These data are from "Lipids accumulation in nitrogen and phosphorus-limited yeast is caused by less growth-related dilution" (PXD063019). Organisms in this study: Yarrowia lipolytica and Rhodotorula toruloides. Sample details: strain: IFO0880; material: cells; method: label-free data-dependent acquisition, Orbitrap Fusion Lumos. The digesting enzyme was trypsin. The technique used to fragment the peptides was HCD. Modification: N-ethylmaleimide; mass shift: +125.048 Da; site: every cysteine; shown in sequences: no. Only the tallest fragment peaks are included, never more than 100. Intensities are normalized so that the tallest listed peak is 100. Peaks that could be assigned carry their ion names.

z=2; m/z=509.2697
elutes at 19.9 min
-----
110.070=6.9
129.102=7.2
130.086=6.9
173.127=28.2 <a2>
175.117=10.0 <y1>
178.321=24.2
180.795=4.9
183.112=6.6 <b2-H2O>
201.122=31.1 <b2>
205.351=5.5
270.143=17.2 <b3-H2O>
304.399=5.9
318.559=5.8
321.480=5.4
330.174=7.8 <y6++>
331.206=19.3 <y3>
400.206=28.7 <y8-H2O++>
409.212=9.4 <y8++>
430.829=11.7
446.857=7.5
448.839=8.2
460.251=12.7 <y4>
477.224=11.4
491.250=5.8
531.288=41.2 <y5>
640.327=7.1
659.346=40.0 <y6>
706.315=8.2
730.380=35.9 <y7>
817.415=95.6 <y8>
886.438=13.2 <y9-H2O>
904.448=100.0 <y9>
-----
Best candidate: LSSAQAEGVR
How sure: low
Close rivals: ISSAQAEGVR (low)
These differ only by I and L, which have the same mass.